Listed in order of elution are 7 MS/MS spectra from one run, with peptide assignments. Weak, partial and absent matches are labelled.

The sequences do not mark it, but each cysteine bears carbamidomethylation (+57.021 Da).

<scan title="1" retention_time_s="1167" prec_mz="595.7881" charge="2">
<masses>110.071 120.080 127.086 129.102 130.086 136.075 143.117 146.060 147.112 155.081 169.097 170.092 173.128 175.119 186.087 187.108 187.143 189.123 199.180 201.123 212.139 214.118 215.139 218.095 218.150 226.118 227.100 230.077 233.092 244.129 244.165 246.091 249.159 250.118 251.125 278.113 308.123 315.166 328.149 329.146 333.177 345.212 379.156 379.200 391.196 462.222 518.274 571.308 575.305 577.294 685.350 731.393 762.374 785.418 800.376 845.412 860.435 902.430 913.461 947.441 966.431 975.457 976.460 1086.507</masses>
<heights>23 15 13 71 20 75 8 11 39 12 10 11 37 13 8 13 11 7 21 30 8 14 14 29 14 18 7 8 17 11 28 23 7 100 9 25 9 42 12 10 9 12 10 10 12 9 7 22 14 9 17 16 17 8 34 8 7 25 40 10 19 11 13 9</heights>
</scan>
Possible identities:
1. VNDEGVIEDAK via the M+2 peak (90%)
Mods: none
Chemical formula: C49H81N13O21
Intensity explained: 26%
Observed mass: 1189.562 Da (M+2 peak)
Fragment matches:
mz,ion
129.10,y1-18
130.09,y1-17
147.11,y1
201.12,y2-17
214.12,b2
218.15,y2
315.17,y3-18
329.15,b3
333.18,y3
462.22,y4
575.31,y5
731.39,y7
860.44,y8
975.46,y9
976.46,y9 M+1

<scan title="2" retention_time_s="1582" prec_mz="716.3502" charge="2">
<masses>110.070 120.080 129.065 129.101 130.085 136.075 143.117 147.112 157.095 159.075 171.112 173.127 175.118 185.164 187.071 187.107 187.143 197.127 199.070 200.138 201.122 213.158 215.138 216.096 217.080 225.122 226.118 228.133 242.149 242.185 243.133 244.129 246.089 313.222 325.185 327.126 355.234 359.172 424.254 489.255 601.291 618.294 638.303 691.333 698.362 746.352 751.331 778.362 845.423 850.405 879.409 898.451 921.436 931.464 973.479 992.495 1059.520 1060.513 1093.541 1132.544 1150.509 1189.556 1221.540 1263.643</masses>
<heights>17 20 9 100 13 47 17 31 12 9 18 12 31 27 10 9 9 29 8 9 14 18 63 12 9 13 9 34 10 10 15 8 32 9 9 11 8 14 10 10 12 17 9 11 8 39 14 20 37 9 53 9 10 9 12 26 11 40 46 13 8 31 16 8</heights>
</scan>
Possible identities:
1. GVSEGAGKYMTGFK (75%)
Observed mass: 1430.686 Da
Fragment matches:
mz,ion
120.08,F immonium
129.10,a2
130.09,y1-17
136.08,Y immonium
147.11,y1
157.10,b2
226.12,b3-18
244.13,b3
638.30,y12^2
746.35,y6
931.46,y8
1059.52,y10

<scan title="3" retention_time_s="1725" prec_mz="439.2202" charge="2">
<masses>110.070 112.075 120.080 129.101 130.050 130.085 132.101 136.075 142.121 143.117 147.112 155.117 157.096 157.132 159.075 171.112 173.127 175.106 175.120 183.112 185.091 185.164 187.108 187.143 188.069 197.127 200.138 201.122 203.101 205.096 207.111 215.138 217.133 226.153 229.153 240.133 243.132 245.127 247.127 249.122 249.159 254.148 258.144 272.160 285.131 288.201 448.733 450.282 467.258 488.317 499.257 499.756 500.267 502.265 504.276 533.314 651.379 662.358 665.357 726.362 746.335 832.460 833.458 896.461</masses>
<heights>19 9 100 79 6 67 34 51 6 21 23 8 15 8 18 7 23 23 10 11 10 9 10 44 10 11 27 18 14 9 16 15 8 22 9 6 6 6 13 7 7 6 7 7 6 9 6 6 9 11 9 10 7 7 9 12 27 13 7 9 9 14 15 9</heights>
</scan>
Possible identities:
1. KEMLEDI (45%)
Observed mass: 876.426 Da
Fragment matches:
mz,ion
132.10,y1
240.13,b2-18
247.13,y2
258.14,b2
502.27,b4
746.34,b6

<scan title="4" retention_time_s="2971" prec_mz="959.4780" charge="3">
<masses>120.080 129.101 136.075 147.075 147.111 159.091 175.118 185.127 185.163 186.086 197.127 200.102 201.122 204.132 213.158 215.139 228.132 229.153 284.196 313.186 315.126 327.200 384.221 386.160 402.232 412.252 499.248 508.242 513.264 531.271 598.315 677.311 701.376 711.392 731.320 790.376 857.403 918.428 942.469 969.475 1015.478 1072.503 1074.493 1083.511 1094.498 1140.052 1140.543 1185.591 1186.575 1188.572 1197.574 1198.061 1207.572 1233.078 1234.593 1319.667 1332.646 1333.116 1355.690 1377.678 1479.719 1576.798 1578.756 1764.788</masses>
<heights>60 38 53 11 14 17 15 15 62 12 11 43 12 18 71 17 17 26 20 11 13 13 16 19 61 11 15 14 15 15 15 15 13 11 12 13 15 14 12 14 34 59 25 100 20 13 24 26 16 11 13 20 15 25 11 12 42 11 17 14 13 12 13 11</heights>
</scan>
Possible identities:
1. VLAQADIPDETFAQGILGPGCGIEPTGK with a sodium ion in place of a proton (+21.982 Da) (unlocalised) (90%)
Observed mass: 2875.412 Da
Fragment matches:
mz,ion
120.08,F immonium
129.10,y1-18
147.11,y1
185.13,int. LA
185.16,a2
186.09,int. QG
200.10,int. AQ
204.13,y2
213.16,b2
284.20,b3
313.19,int. LAQ
315.13,int. QAD
384.22,y4-18
402.23,y4
412.25,b4
508.24,y10^2
513.26,y5-18
531.27,y5
598.32,b6
701.38,y7
711.39,b7
918.43,y9
1015.48,y10
1072.50,y11
1074.49,b10
1083.51,y21^2
1140.05,y22^2
1185.59,y12
1197.57,y23^2
1233.08,y24^2
1355.69,y14

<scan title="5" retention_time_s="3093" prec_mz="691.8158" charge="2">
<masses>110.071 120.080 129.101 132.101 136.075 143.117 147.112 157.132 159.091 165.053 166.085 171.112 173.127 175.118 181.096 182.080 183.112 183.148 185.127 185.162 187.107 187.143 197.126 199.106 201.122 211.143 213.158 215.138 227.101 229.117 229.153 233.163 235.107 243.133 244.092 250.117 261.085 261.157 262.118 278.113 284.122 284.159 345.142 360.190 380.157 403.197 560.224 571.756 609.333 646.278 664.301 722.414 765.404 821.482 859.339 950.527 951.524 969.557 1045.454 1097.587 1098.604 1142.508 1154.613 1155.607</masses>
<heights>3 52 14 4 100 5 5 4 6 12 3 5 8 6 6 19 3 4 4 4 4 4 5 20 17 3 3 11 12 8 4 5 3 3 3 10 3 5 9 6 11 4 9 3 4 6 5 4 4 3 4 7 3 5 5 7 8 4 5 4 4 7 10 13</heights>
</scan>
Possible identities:
1. LGTNYDLFNYY (50%)
Observed mass: 1381.617 Da
Fragment matches:
mz,ion
120.08,F immonium
136.08,Y immonium
143.12,a2
171.11,b2
182.08,y1
345.14,y2
646.28,b6-18
664.30,b6

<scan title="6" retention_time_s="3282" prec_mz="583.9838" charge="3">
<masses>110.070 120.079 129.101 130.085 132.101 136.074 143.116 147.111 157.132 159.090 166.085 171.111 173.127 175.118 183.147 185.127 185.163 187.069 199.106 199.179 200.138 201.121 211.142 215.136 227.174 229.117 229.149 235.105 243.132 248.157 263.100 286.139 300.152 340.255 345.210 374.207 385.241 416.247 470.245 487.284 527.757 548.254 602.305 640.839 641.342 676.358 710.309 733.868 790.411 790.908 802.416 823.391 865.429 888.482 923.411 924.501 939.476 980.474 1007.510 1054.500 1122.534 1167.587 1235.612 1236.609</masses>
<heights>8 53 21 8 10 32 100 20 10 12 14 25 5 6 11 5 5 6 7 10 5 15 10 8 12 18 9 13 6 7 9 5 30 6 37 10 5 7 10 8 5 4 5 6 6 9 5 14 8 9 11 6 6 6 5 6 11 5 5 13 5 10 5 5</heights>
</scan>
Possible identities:
1. GIIDAILN[Ammonia-loss]GDINNVPTK (35%)
2. GIIDAILNGDIN[Ammonia-loss]NVPTK (15%)
3. GIIDAILNGDINN[Ammonia-loss]VPTK (15%)
Positional isomers that this scan does not fully resolve.
Observed mass: 1748.930 Da
Fragment matches, assuming the first:
mz,ion
129.10,y1-18
130.09,y1-17
143.12,a2
147.11,y1
171.11,b2
248.16,y2
286.14,int. GDI
300.15,int. IDA
345.21,y3
470.25,y9-18^2
527.76,y10^2
640.84,y12^2
641.34,y12^2 M+1
676.36,y13^2
733.87,y14^2
790.41,y15^2
790.91,y15^2 M+1
939.48,y9-18
1054.50,y10
1167.59,y11

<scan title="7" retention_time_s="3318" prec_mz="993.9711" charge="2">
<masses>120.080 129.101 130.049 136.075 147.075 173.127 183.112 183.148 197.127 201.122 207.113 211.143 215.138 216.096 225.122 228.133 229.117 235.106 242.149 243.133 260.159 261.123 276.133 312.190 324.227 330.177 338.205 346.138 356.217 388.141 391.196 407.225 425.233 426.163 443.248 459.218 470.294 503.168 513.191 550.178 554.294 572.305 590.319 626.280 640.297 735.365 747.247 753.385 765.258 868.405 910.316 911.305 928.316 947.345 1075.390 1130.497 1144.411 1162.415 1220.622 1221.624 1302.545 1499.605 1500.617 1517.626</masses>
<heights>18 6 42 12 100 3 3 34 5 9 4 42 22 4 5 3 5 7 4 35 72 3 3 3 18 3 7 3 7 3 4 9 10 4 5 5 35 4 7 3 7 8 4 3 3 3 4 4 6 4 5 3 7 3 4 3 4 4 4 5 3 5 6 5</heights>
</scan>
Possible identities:
1. ELLSFYDFDGDNTPIIQ (99%)
Mods: none
Chemical formula: C91H131N19O31
Intensity explained: 80%
Observed mass: 1985.928 Da
Cleavage: one end was not made by the enzyme
Fragment matches:
mz,ion
120.08,F immonium
130.05,y1-17
136.08,Y immonium
147.08,y1
173.13,int. LS-28
183.11,int. LS-18
183.15,int. PI-28
201.12,int. LS
207.11,int. SF-28
211.14,int. PI
215.14,a2
216.10,int. NT
225.12,b2-18
235.11,int. SF
242.15,y2-18
243.13,b2
260.16,y2
312.19,int. TPI
324.23,int. PII
338.21,b3-18
356.22,b3
425.23,b4-18
426.16,int. FYD
443.25,b4
470.29,y4
572.31,b5-18
590.32,b5
735.37,b6-18
753.39,b6
868.41,b7
1130.50,b9
1302.55,b11
1500.62,b13-17
1517.63,b13

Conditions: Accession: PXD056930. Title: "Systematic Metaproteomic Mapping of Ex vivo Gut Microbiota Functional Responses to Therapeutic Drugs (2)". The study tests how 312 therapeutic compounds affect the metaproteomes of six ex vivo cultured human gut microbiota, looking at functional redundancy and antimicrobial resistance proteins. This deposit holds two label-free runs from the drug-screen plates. enzyme=trypsin. Instrument: Orbitrap Exploris 480, HCD.